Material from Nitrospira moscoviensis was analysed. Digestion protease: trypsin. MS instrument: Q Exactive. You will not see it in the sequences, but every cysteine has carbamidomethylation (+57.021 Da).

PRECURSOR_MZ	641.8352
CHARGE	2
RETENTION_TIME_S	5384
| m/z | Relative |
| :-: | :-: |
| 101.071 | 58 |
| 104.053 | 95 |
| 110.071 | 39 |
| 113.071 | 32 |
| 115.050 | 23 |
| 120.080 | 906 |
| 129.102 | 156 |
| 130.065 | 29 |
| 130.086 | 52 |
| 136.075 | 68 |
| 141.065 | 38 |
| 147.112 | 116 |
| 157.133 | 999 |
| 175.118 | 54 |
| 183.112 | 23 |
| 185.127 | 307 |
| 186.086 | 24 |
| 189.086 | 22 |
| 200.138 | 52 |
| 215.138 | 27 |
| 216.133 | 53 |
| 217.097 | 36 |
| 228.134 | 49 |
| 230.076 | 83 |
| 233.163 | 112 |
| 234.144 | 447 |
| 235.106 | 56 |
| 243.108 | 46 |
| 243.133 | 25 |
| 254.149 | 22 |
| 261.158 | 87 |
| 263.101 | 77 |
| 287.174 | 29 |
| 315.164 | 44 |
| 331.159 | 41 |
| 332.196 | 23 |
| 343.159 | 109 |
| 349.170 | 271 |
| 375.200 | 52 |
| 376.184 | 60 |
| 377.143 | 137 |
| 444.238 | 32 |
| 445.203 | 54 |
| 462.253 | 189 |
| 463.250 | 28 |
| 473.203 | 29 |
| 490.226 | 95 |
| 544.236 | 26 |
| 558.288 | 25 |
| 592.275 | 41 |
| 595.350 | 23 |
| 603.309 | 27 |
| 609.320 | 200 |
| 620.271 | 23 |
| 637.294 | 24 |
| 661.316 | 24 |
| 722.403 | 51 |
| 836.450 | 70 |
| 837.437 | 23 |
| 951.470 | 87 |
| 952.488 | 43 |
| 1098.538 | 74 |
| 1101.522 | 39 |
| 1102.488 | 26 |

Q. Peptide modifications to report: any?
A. Yes, this peptide has deamidation on N9.

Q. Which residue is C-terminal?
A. Lysine, i.e. K.

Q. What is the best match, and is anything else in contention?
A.
1. ALFDNLFLN[+0.9840]SK 99%

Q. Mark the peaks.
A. 120.080: imm(F); 129.102: y1-H2O; 130.086: y1-NH3; 147.112: y1; 157.133: a2; 185.127: b2; 200.138: int NL-CO; 216.133: y2-H2O; 228.134: int NL; 230.076: int DN; 233.163: int LF-CO; 234.144: y2; 235.106: int FD-CO; 261.158: int LF; 263.101: int FD; 331.159: y3-H2O; 332.196: b3; 343.159: int DNL; 349.170: y3; 375.200: int NLF; 376.184: int LFD; 377.143: int FDN; 444.238: y4-H2O; 462.253: y4; 490.226: int LFDN; 544.236: b5-NH3; 609.320: y5; 722.403: y6; 836.450: y7; 951.470: y8; 1098.538: y9

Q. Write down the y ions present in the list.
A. y1, y2, y3, y4, y5, y6, y7, y8 and y9.